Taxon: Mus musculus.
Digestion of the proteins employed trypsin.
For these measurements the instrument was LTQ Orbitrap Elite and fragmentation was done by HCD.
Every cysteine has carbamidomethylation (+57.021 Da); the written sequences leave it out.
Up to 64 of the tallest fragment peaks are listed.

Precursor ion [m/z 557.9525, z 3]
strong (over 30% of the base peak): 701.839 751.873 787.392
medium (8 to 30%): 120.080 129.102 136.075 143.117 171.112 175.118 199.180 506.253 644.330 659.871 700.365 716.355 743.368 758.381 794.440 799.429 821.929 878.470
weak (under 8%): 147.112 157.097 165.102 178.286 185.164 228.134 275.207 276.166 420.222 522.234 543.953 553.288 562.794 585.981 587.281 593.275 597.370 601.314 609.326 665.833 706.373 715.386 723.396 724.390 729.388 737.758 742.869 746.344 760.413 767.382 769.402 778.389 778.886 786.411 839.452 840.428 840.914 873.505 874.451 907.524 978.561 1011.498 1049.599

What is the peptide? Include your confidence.
1) [+43.0058]-LIDYIHKDDNVQR, probability 85%

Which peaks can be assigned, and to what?
129.102 -> a1, 136.075 -> imm. Y, 157.097 -> b1, 175.118 -> y1, 506.253 -> y8²⁺, 562.794 -> y9²⁺, 644.330 -> y10²⁺, 701.839 -> y11²⁺, 746.344 -> y6, 758.381 -> y12²⁺, 1011.498 -> y8

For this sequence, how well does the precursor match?
Since the calculated m/z is 557.9532, the error works out to -1.2 ppm.

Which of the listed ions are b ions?
b1.

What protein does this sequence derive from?
Piwi-like protein 1 (Piwil1, Q9JMB7), residues 425 to 437.

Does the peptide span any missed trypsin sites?
1 (after K7).